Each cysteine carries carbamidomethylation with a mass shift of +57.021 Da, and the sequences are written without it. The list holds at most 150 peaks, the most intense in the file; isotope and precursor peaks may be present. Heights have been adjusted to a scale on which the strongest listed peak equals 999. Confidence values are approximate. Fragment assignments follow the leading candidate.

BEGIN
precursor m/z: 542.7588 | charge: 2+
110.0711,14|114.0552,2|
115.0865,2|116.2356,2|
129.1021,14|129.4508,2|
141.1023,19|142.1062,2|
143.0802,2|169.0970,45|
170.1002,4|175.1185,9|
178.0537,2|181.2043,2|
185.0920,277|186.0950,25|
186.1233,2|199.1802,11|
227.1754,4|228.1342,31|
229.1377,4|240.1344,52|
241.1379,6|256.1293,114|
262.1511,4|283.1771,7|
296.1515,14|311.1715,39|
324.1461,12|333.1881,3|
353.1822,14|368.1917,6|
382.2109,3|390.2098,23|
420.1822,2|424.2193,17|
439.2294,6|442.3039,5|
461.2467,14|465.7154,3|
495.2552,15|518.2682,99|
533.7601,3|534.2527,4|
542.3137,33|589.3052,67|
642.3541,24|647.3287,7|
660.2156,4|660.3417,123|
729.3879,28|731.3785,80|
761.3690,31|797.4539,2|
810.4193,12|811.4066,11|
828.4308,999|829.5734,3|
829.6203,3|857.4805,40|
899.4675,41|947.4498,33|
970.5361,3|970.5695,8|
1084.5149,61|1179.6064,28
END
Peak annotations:
y1 +R	175.1185
y5	647.3287
y6 +N	761.3690
y7 +W	947.4498
b2 +HW	324.1461
y7-17(2+)	465.7154
b3-18	420.1822
a2	296.1515
p-18(2+)	533.7601
p-17(2+)	534.2527
p	1084.5149
immonium H	110.0711
Peptide matches: {"HWNVQMNR": "strong"}
PTMs: none | Mass error: -0.2 ppm | Cleavages seen: 4 of 7 | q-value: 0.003 | Organism: Mus musculus

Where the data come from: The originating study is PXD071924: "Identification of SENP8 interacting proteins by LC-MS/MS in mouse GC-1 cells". Species: Mus musculus. Sample details: strain: GC-1 spermatogonial cell line; material: cell lysate; genotype: Flag-SENP8 overexpression; extract: anti-Flag immunoprecipitation, in-gel digest. Proteins were proteolysed with trypsin. Note that the instrument was Orbitrap Fusion Lumos. Fragment m/z values are singly charged equivalents where a charge could be assigned, and as recorded otherwise.